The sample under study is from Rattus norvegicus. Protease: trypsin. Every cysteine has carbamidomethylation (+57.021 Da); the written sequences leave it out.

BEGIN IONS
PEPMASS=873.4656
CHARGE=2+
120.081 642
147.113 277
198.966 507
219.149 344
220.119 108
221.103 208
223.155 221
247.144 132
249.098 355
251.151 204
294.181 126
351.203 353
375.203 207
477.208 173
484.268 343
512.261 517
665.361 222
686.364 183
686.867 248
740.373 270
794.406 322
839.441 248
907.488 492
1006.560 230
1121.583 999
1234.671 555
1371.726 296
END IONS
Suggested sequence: FVQHIDVLENSLGFK
Chance of being right: 99%
Elemental formula: C81H124N20O23
Precursor error: +1.0 ppm
Share of listed intensity explained: 85%
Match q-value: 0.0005
Termini: one end was not made by the enzyme
Assigned peaks:
* 120.081 = immonium F
* 147.113 = y1
* 219.149 = a2
* 223.155 = int. HI-CO
* 247.144 = b2
* 251.151 = int. HI
* 294.181 = y2
* 351.203 = y3
* 375.203 = b3
* 484.268 = a4
* 512.261 = b4
* 665.361 = y6
* 686.364 = y12++
* 686.867 = y12++ isotope
* 740.373 = b6
* 794.406 = y7
* 839.441 = b7
* 907.488 = y8
* 1006.560 = y9
* 1121.583 = y10
* 1234.671 = y11
* 1371.726 = y12